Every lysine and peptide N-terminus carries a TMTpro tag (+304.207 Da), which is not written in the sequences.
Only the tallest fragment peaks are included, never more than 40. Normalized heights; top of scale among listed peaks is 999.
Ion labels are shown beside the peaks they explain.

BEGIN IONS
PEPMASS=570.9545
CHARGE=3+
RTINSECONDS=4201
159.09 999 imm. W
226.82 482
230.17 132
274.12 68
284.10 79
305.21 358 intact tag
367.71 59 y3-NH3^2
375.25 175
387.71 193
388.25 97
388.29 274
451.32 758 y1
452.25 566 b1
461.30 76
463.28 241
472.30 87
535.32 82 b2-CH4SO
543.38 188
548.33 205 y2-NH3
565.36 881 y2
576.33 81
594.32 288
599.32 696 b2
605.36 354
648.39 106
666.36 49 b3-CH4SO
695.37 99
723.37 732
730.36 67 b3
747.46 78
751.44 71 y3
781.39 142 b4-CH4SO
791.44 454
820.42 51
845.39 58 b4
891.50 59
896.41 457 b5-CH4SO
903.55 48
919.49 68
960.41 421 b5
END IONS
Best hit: M[Oxidation]FMDDWNK
P(correct): 99%
Modified residues: oxidation on M1
Elemental formula: C64[13C]14H117N13[15N]4O21S2
Precursor mass error: +0.8 ppm
Backbone bonds with an ion: 7 of 7
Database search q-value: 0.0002
Protein match: Probable transaldolase (tal, Q6MRM6)
Protein positions: 204-211
Species: Bdellovibrio bacteriovorus
Neutral mass: 1709.842 Da
Residues whose order the peaks leave open: none

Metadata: This one is from Bdellovibrio bacteriovorus HD100. Conditions of this sample: strain: HD100 and K-12 MG1655; material: cell pellet; genotype: wild type; medium: Ca/HEPES buffer. The digesting enzyme was trypsin. Measured on Orbitrap Fusion Lumos.